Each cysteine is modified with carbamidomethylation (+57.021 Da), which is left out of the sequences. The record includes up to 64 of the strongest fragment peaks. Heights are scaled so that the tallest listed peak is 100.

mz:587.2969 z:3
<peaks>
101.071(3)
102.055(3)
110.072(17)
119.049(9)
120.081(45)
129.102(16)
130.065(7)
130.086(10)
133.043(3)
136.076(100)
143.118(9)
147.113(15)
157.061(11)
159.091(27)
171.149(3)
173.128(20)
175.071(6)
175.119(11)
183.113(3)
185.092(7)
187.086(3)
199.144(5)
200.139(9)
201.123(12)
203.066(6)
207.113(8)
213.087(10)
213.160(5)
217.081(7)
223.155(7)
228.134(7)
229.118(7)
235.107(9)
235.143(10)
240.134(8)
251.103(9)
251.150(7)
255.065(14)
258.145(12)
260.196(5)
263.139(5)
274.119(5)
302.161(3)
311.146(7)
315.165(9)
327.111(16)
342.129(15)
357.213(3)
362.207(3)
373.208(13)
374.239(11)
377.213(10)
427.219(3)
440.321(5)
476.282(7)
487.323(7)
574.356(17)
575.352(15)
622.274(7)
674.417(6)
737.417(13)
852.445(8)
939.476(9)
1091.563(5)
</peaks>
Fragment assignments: y1+ +K 147.113; y2+ +I 260.196; y3+ +N 374.239; y4+ +L 487.323; y5+ +S 574.356; y6+ +Y 737.417; y7+ +D 852.445; y8+ +S 939.476; b2+ +FS 235.107; y1-H2O+ 129.102; y1-NH3+ 130.086; y3-NH3+ 357.213; y10-H2O+ 1091.563; a2+ 207.113; internal SGI-H2O 240.134; internal SGI 258.145; internal SLN 315.165; F immonium 120.081; Y immonium 136.076
Call: FSIDTSGISDYSLNIK
Match confidence: almost certain
Formula: C78H122N18O28
Calculated mass: 1758.8676 Da
Precursor error: +0.7 ppm
Intensity explained: 45%
Bond coverage: 9 of 15
Protein: Murinoglobulin 1 like 1 (Mug5, A0A8I5Y1T7)
Organism: Rattus norvegicus
Order not shown by the fragments: F1-S2, I3-I8

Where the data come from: Material from Rattus norvegicus was analysed. The study defines the protein composition of scent marks deposited by female rats and compares it with voided urine and clitoral gland extracts to identify the tissue origin of scent proteins. Samples come from Brown Norway and Wistar Han laboratory females and from wild-caught females, and were analysed by label-free quantitative proteomics. Experimental condition: method: nanoLC-MS/MS, data-dependent acquisition, label-free. Digested with trypsin.